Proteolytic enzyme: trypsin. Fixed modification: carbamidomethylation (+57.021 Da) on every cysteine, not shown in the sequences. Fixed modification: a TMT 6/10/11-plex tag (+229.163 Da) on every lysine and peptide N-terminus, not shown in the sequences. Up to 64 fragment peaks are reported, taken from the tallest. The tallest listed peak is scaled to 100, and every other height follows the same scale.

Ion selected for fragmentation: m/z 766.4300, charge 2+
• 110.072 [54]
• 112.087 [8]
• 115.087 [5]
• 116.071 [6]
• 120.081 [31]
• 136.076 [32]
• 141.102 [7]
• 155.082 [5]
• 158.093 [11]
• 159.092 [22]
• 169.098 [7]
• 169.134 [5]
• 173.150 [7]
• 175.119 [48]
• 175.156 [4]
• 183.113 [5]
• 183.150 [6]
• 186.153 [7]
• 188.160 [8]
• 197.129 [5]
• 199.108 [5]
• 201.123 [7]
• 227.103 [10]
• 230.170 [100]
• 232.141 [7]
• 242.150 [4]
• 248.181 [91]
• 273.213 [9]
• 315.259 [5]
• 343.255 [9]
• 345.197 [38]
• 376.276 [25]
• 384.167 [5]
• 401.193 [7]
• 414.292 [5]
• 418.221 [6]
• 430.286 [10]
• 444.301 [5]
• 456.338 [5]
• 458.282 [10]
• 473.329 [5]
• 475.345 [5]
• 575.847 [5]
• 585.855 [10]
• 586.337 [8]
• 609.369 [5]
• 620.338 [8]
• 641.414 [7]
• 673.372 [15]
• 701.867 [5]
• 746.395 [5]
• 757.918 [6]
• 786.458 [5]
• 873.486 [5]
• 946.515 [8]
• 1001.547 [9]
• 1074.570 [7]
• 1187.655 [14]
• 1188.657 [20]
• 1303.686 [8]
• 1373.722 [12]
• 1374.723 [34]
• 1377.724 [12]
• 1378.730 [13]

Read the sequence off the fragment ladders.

Precursor m/z = 766.4300, charge = 2+, neutral mass = 1530.845 Da.

y series, C-terminal end first, starting from the mass of water plus a proton (19.018):
y1 175.119: +156.101 = R
y2 232.141: +57.022 = G
y3 418.221: +186.080 = W
y? 746.395: +328.174 = a gap of unknown composition
y? 946.515: +200.120 = a gap that fits L/I + S, or T + V (order open)
y? 1074.570: +128.055 = Q
y? 1187.655: +113.085 = L/I
Gap between the last y ion and the whole peptide (MH+): 344.20 = D with the terminal +229.16

Reading from the N-terminal end, the b series starts at a proton (1.007):
b1 345.197: +344.190 = D with the terminal +229.16
b2 458.282: +113.085 = L/I
b3 586.337: +128.055 = Q
b4 673.372: +87.035 = S
b5 786.458: +113.086 = L/I
b6 873.486: +87.028 = S
b7 1001.547: +128.061 = Q

Given the precursor mass, the b ion at 1001.547 and the y ion at 418.221 break bonds that are 113.09 apart: L/I

DIQSLSQIWGR is the matched peptide, and its calculated mass is 1530.836 Da. The masses do not tell L from I, so that choice is not read from the ladders.

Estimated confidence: 0.99
Identified fragments: 230.170: cleaved tag, 175.119: y1, 345.197: b1, 159.092: imm W, 1188.657: y10 isotope, 673.372: b4, 1187.655: y10, 158.093: y1-17, 430.286: a2, 458.282: b2, 1001.547: b7, 112.087: imm R-17, 586.337: b3, 946.515: y8, 1074.570: y9, 401.193: y3-17, 232.141: y2, 757.918: precursor-17^2, 418.221: y3, 746.395: y6, 786.458: b5, 873.486: b6